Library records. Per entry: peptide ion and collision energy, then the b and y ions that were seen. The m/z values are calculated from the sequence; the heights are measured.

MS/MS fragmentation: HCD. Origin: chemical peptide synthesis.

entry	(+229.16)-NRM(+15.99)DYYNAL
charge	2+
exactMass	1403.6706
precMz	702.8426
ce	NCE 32
m/e	height	assignment
132.10	77	y1+
203.14	176	y2+
317.18	88	y3+
344.21	44	b1+
381.69	692	b4++
463.22	154	b5++
480.25	22	y4+
500.31	55	b2+
544.76	154	b6++
601.78	999	b7++
637.30	549	b8++
762.38	121	b4+
925.44	33	b5+
1061.47	11	y8+
1088.50	55	b6+
1273.58	22	b8+
END

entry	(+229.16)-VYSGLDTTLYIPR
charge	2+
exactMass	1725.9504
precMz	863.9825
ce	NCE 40
m/e	height	assignment
175.12	470	y1+
272.17	789	y2+
329.24	999	b1+
385.26	140	y3+
492.30	350	b2+
548.32	130	y4+
579.33	140	b3+
636.36	350	b4+
661.40	140	y5+
749.44	260	b5+
762.45	80	y6+
863.50	599	y7+
965.51	160	b7+
978.53	70	y8+
1066.56	190	b8+
1148.63	80	y10+
1179.65	120	b9+
1235.66	90	y11+
1342.71	40	b10+
1398.73	60	y12+
END

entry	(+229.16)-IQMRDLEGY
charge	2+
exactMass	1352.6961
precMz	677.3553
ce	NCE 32
m/e	height	assignment
182.08	312	y1+
239.10	302	y2+
343.25	375	b1+
368.15	42	y3+
379.73	156	b4++
437.24	999	b5++
471.31	375	b2+
493.79	104	b6++
558.31	822	b7++
586.82	312	b8++
602.35	229	b3+
752.36	73	y6+
758.45	31	b4+
873.48	42	b5+
883.40	135	y7+
986.57	21	b6+
1011.46	416	y8+
1115.61	31	b7+
1172.63	21	b8+
END